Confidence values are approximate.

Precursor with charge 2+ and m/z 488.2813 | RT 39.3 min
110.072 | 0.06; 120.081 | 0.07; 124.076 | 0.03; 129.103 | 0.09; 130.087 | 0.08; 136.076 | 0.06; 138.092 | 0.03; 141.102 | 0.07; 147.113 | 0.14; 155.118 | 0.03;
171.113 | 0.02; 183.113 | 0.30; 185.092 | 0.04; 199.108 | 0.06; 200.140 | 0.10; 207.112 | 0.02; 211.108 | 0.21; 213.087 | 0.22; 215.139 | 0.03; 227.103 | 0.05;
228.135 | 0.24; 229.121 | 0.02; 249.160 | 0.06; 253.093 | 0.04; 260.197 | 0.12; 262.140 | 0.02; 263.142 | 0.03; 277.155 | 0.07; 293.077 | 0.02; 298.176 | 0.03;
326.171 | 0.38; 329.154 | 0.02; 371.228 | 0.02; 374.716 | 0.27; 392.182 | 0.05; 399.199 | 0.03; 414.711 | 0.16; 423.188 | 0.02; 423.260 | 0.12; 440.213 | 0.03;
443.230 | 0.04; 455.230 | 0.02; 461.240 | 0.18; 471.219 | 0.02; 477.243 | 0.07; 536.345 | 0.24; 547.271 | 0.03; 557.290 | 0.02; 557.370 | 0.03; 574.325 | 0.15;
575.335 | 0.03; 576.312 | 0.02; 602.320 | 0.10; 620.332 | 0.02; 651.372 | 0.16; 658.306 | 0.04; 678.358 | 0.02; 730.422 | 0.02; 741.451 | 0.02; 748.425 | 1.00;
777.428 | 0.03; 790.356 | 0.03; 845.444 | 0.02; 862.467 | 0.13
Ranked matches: {"INPDLYLK": "firm, 99%"}
Chemical formula: C46H74N10O13
Theoretical neutral mass: 974.5437 Da
Backbone bonds with an ion: 7 of 7
Taxon: Homo sapiens
Residues whose order the peaks leave open: none
Fragment ions: 748.425 y6; 326.171 int PDL; 374.716 y6²⁺; 228.135 b2; 536.345 y4; 213.087 int PD; 211.108 b2-NH3; 651.372 y5; 147.113 y1; 862.467 y7; 423.260 y3; 260.197 y2; 200.140 a2; 602.320 int PDLYL; 129.103 y1-H2O; 130.087 y1-NH3; 277.155 int LY; 249.160 int LY-CO; 136.076 imm. Y; 392.182 int DLY; 185.092 int PD-CO; 440.213 b4; 423.188 b4-NH3; 845.444 y7-NH3; 229.121 int DL

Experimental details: Species sampled: Homo sapiens. The data were collected using HCD fragmentation.